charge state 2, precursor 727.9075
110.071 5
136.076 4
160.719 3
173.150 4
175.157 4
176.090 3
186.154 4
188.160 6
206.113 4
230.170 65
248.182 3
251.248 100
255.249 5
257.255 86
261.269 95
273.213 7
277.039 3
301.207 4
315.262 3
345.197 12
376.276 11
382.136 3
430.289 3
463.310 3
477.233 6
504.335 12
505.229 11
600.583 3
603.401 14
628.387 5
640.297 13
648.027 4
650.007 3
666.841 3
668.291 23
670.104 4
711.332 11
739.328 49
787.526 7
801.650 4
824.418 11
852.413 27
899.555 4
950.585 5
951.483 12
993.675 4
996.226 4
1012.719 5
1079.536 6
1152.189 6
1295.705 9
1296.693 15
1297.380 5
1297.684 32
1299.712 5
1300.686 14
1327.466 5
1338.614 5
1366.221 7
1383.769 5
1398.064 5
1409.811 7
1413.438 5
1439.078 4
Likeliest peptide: [TMT6plex]-DC[Carbamidomethyl]YAIVQK[TMT6plex], 0.99
Mods: a TMT 6/10/11-plex tag on the N-terminus, carbamidomethylation on C2 and a TMT 6/10/11-plex tag on K8
Calculated monoisotopic mass: 1453.8005 Da
Matched intensity: 37%
Bonds covered: 7 of 7
Taxon: Mytilus galloprovincialis
Interpreted peaks:
| m/z | ion |
|---|---|
| 376.276 | y1 |
| 504.335 | y2 |
| 603.401 | y3 |
| 787.526 | y5 |
| 950.585 | y6 |
| 345.197 | b1 |
| 505.229 | b2 |
| 668.291 | b3 |
| 739.328 | b4 |
| 852.413 | b5 |
| 951.483 | b6 |
| 1079.536 | b7 |
| 477.233 | a2 |
| 640.297 | a3 |
| 711.332 | a4 |
| 824.418 | a5 |
| 136.076 | imm. Y |
| 230.170 | cleaved tag |

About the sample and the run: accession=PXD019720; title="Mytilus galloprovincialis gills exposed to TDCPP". Origin (species): Mytilus galloprovincialis. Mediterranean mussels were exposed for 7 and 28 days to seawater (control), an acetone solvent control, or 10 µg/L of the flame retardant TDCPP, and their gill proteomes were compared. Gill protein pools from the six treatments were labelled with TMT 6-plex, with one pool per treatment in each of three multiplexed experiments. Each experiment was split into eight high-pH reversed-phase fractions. Sample details: run type: fraction series; material: gills; mixed conditions: control, solvent control (acetone) and TDCPP 10 µg/L at 7 and 28 days; extract: high pH reversed-phase peptide fraction; fraction: fraction 4. Proteolysis was carried out with trypsin. Note that the instrument was LTQ Orbitrap Elite.